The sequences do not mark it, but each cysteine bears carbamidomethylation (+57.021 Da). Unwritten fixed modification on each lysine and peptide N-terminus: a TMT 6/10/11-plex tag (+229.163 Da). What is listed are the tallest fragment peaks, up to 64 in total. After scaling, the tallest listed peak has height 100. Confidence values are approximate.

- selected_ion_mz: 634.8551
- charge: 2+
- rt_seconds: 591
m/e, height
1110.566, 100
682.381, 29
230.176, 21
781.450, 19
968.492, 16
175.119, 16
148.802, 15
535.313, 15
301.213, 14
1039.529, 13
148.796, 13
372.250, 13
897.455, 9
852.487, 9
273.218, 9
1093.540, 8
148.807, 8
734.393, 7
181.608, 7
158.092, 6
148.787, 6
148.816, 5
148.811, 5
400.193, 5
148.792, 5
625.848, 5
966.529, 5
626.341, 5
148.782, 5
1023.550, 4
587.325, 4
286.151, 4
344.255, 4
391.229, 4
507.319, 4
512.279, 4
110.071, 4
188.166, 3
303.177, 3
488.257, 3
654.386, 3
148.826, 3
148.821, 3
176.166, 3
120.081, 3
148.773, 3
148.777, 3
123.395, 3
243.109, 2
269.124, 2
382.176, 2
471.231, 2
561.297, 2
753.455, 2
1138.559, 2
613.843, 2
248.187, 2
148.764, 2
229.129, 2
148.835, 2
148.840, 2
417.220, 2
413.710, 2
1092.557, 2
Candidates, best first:
1) AAYFVANGAR (prob. 99%)
Mods: only the fixed ones; Calculated monoisotopic mass: 1267.6876 Da; Precursor mass error: +6.3 ppm; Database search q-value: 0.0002; Species: Escherichia coli; Neutral mass: 1267.696 Da; Order not fixed by the main ion series: none
Peak labels: 120.081 imm(F), 158.092 y1-NH3, 175.119 y1, 229.129 y2-NH3, 243.109 int ANG, 286.151 y3-NH3, 301.213 b1, 303.177 y3, 344.255 a2, 372.250 b2, 382.176 int AYF, 400.193 y4-NH3, 417.220 y4, 471.231 y5-NH3, 488.257 y5, 507.319 a3, 535.313 b3, 587.325 y6, 625.848 prec-H2O++, 626.341 prec-NH3++, 654.386 a4, 682.381 b4, 734.393 y7, 753.455 a5, 781.450 b5, 852.487 b6, 897.455 y8, 966.529 b7, 968.492 y9, 1023.550 b8

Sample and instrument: Source species: Escherichia coli. The digesting enzyme was trypsin. Instrument = Orbitrap Fusion; fragmentation = HCD.